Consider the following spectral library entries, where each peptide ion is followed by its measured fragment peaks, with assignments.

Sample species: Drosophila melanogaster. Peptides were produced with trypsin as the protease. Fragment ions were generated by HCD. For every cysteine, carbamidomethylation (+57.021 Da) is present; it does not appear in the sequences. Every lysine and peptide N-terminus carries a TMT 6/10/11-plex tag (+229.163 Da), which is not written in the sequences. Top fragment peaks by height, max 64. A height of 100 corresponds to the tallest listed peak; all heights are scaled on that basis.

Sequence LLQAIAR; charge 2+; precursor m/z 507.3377
peak(175.119, 100) "y1";
peak(655.436, 91) "b4";
peak(584.399, 79) "b3";
peak(855.543, 75);
peak(230.170, 73) "tag ion";
peak(858.553, 68);
peak(456.340, 40) "b2";
peak(671.422, 38) "y6";
peak(343.255, 37) "b1";
peak(158.093, 28) "y1-NH3";
peak(313.188, 27) "internal-LQA";
peak(229.130, 23) "y2-NH3";
peak(315.260, 23) "a1";
peak(768.521, 22) "b5";
peak(784.505, 19);
peak(183.150, 18);
peak(120.081, 17);
peak(242.150, 16) "internal-LQ";
peak(116.071, 15);
peak(272.172, 14);
peak(627.441, 14) "a4";
peak(112.087, 13) "Imm-R-NH3";
peak(558.337, 13) "y5";
peak(114.066, 11);
peak(473.366, 11);
peak(246.157, 10) "y2";
peak(803.427, 10);
peak(430.278, 9) "y4";
peak(292.703, 9);
peak(426.272, 9) "internal-LQAI";
peak(838.517, 8);
peak(185.129, 8) "internal-AI";
peak(115.087, 8);
peak(841.527, 8);
peak(556.404, 8) "a3";
peak(188.160, 8);
peak(157.134, 7) "internal-AI-CO";
peak(200.103, 7) "internal-QA";
peak(740.525, 7) "a5";
peak(342.214, 6) "y3-NH3";
peak(186.153, 6);
peak(541.311, 6) "y5-NH3";
peak(296.161, 6);
peak(211.145, 5);
peak(428.344, 5) "a2";
peak(186.125, 5);
peak(359.241, 5) "y3";
peak(839.568, 5);
peak(916.510, 5);
peak(497.309, 5);
peak(173.150, 4);
peak(638.411, 4) "b4-NH3";
peak(674.384, 4);
peak(376.277, 4);
peak(110.071, 4);
peak(136.076, 4);
peak(355.235, 4);
peak(157.109, 4) "y1-H2O";
peak(742.476, 4);
peak(381.250, 4);
peak(367.199, 4);
peak(384.225, 4) "internal-QAIA";
peak(398.277, 3);
peak(413.251, 3) "y4-NH3"
Certainty: 0.99

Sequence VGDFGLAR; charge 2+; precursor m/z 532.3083
peak(230.170, 100) "tag ion";
peak(436.230, 82);
peak(175.119, 58) "y1";
peak(120.081, 52) "Imm-F";
peak(158.093, 44) "y1-NH3";
peak(563.331, 29) "y5";
peak(215.114, 25);
peak(400.276, 24);
peak(501.288, 20) "b3";
peak(315.259, 19);
peak(705.378, 18) "b5";
peak(112.087, 16) "Imm-R-NH3";
peak(551.257, 16);
peak(628.387, 15);
peak(188.160, 15);
peak(343.254, 14);
peak(116.071, 13);
peak(177.102, 12);
peak(172.108, 11);
peak(685.408, 11);
peak(513.360, 10);
peak(205.097, 10);
peak(419.204, 10);
peak(229.130, 10) "y2-NH3";
peak(115.087, 10);
peak(905.484, 10);
peak(534.231, 9);
peak(377.146, 8) "internal-GDFG";
peak(362.182, 8);
peak(211.771, 8);
peak(230.177, 8);
peak(401.194, 8);
peak(100.051, 7);
peak(143.118, 7);
peak(176.160, 7);
peak(211.765, 7);
peak(648.357, 6) "b4";
peak(171.113, 6);
peak(834.448, 5);
peak(623.288, 5);
peak(505.252, 5);
peak(888.459, 5);
peak(232.141, 5);
peak(173.150, 5);
peak(301.244, 5) "a1";
peak(462.210, 5);
peak(318.181, 5) "internal-FGL";
peak(657.414, 5);
peak(485.365, 4);
peak(211.754, 4);
peak(158.131, 4);
peak(186.153, 4);
peak(329.239, 4) "b1";
peak(262.119, 4);
peak(246.157, 4) "y2";
peak(173.092, 4);
peak(320.124, 3) "internal-GDF";
peak(114.067, 3);
peak(157.134, 3);
peak(546.304, 3) "y5-NH3";
peak(735.379, 3) "y7";
peak(694.327, 3);
peak(399.235, 3) "y4-NH3";
peak(302.114, 3)
Certainty: 0.99

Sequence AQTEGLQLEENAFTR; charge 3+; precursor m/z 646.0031
peak(716.379, 100) "b5";
peak(618.368, 98);
peak(517.320, 81);
peak(230.170, 30) "tag ion";
peak(659.358, 29) "b4";
peak(175.119, 28) "y1";
peak(866.402, 27) "y7";
peak(430.288, 26);
peak(429.267, 24) "b2";
peak(331.218, 23);
peak(980.490, 22) "y8 isotope";
peak(737.359, 22) "y6";
peak(829.464, 21) "b6";
peak(185.108, 21);
peak(399.168, 20);
peak(530.315, 20) "b3";
peak(979.487, 18) "y8";
peak(628.352, 18);
peak(608.317, 17) "y5";
peak(801.468, 17) "a6";
peak(256.145, 16);
peak(301.208, 14) "b1";
peak(120.081, 14) "Imm-F";
peak(143.118, 13) "internal-GL-CO";
peak(957.522, 13) "b7";
peak(423.236, 11) "y3";
peak(499.309, 11);
peak(600.358, 11);
peak(276.167, 10) "y2";
peak(489.325, 9);
peak(392.252, 9);
peak(259.141, 9) "y2-NH3";
peak(197.129, 9);
peak(321.177, 9);
peak(631.363, 8) "a4";
peak(512.304, 8) "b3-H2O";
peak(284.140, 8);
peak(158.092, 8) "y1-NH3";
peak(402.292, 8);
peak(171.113, 7) "internal-GL";
peak(355.125, 7);
peak(494.273, 7) "y4";
peak(245.077, 7);
peak(176.160, 7);
peak(215.139, 7) "internal-LE-CO";
peak(1091.522, 7) "y9-NH3 isotope";
peak(303.223, 7);
peak(698.369, 7) "b5-H2O";
peak(1090.520, 6) "y9-NH3";
peak(273.213, 6) "a1";
peak(248.181, 6);
peak(502.320, 6) "a3";
peak(1108.549, 6);
peak(213.087, 6) "internal-TE-H2O";
peak(245.181, 6);
peak(231.098, 6) "internal-TE";
peak(394.265, 6);
peak(349.688, 5);
peak(187.072, 5) "internal-EG";
peak(268.093, 5);
peak(259.093, 5) "internal-EE";
peak(848.391, 5) "y7-H2O";
peak(256.656, 5);
peak(243.135, 5) "internal-LE"
Certainty: 0.99

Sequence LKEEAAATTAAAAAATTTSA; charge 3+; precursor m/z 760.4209
peak(758.444, 100) "b11++";
peak(723.427, 97) "b10++ isotope";
peak(722.926, 87) "b10++";
peak(678.402, 66) "b9-H2O++";
peak(794.465, 60) "b12++ isotope";
peak(714.422, 57) "b10-H2O++ isotope";
peak(687.407, 51) "b9++";
peak(713.921, 47) "b10-H2O++";
peak(476.617, 40);
peak(793.963, 40) "b12++";
peak(586.359, 39) "b7++";
peak(636.883, 37) "b8++";
peak(446.935, 36);
peak(446.600, 36);
peak(185.092, 34) "internal-TT-H2O";
peak(476.283, 33);
peak(550.841, 29) "b6++";
peak(627.878, 20) "b8-H2O++";
peak(143.082, 20) "internal-AA";
peak(452.604, 19);
peak(829.983, 18) "b13++ isotope";
peak(177.087, 12) "y2";
peak(515.323, 11) "b5++";
peak(214.119, 11) "internal-AAA";
peak(189.087, 10) "internal-TS";
peak(665.393, 10);
peak(669.397, 10);
peak(115.087, 10) "internal-AA-CO";
peak(829.483, 10) "b13++";
peak(173.092, 10) "internal-AT";
peak(506.300, 9);
peak(226.119, 9) "internal-AAT-H2O";
peak(167.082, 8);
peak(171.077, 8) "internal-TS-H2O";
peak(161.092, 8) "internal-TS-CO";
peak(203.103, 7) "internal-TT";
peak(479.803, 7) "b4++";
peak(238.119, 7);
peak(1171.712, 7) "b7";
peak(700.913, 7);
peak(244.130, 6) "internal-AAT";
peak(256.130, 6);
peak(673.410, 6);
peak(482.621, 6);
peak(505.966, 6);
peak(709.430, 6);
peak(242.114, 6);
peak(230.170, 6) "tag ion";
peak(749.941, 6) "b11-H2O++ isotope";
peak(175.108, 6) "internal-TT-CO";
peak(656.386, 5);
peak(1100.676, 5) "b6";
peak(749.439, 5) "b11-H2O++";
peak(708.929, 5);
peak(155.082, 5) "internal-AT-H2O";
peak(343.162, 5) "internal-EAAA";
peak(278.135, 5) "y3";
peak(419.255, 4);
peak(744.949, 4);
peak(145.097, 4) "internal-AT-CO";
peak(169.097, 4);
peak(159.077, 4) "y2-H2O";
peak(437.928, 4);
peak(482.286, 4)
Certainty: 0.99

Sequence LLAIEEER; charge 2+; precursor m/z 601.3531
peak(230.170, 100) "tag ion";
peak(175.119, 73) "y1";
peak(527.375, 42) "b3";
peak(343.253, 37) "b1";
peak(158.093, 32) "y1-NH3";
peak(456.338, 30) "b2";
peak(159.092, 26);
peak(304.161, 24) "y2";
peak(315.259, 23) "a1";
peak(359.213, 17);
peak(185.129, 16);
peak(116.071, 15);
peak(433.204, 14) "y3";
peak(1043.572, 13);
peak(215.139, 13);
peak(243.134, 12);
peak(640.459, 12) "b4";
peak(102.055, 12) "Imm-E";
peak(859.450, 12) "y7";
peak(157.134, 11);
peak(136.076, 11);
peak(106.120, 11);
peak(769.503, 11) "b5";
peak(472.296, 11);
peak(120.081, 10);
peak(188.160, 10);
peak(253.191, 10);
peak(248.181, 9);
peak(227.102, 9);
peak(231.097, 9);
peak(298.212, 9) "internal-LAI";
peak(241.082, 8);
peak(259.092, 8);
peak(120.740, 8);
peak(138.606, 8);
peak(269.125, 8);
peak(110.072, 8);
peak(746.367, 7) "y6";
peak(112.087, 7) "Imm-R-NH3";
peak(510.274, 7);
peak(230.176, 7);
peak(155.081, 7);
peak(672.183, 7);
peak(226.119, 6);
peak(288.203, 6);
peak(428.343, 6) "a2";
peak(213.087, 6);
peak(132.081, 6);
peak(427.306, 6);
peak(176.160, 6);
peak(273.729, 6);
peak(287.135, 6) "y2-NH3";
peak(619.332, 6);
peak(120.859, 6);
peak(115.087, 6);
peak(206.181, 6);
peak(145.021, 5);
peak(270.003, 5);
peak(658.966, 5);
peak(803.304, 5);
peak(188.659, 5);
peak(160.748, 5);
peak(340.888, 5);
peak(211.645, 5)
Certainty: 0.99